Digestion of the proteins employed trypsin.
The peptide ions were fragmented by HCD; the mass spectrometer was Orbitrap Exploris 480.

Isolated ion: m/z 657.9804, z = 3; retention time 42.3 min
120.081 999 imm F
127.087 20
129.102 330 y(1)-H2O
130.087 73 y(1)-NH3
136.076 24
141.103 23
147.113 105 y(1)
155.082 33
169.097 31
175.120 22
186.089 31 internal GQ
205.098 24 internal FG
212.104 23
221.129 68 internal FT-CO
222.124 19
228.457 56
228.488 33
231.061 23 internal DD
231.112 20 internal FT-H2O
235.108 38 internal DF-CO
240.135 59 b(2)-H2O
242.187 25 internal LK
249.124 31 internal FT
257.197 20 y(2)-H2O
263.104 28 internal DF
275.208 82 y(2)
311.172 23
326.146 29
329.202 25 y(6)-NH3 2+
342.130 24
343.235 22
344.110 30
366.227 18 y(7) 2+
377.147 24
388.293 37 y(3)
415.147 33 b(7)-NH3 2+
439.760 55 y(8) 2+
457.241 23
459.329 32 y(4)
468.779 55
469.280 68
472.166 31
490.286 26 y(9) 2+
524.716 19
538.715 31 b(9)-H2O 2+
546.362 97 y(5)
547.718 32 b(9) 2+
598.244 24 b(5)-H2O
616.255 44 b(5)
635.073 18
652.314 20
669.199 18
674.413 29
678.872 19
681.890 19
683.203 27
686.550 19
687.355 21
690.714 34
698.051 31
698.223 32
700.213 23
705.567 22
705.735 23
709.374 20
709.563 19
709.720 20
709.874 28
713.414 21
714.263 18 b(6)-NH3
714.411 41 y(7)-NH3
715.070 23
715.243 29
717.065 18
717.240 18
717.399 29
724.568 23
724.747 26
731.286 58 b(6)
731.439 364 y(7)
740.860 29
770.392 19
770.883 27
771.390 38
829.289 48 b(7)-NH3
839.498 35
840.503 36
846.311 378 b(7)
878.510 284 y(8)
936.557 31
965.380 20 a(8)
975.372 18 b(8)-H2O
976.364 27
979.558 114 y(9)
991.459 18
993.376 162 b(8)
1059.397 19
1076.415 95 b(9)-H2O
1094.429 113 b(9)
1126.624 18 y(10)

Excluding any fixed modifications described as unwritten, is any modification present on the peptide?
Modifications to report: none.

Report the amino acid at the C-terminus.
Lysine [K].

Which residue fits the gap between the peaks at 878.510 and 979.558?
A difference of 101.048 is observed; it matches threonine (T), residue mass 101.048.

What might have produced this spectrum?
KEENDDDFTFGQSALKK - 99%

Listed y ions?
y1, y2, y3, y4, y5, y7, y8, y9 and y10.

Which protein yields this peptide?
S1 RNA-binding domain-containing protein 1 (SRBD1, Q8N5C6), residues 167 to 183.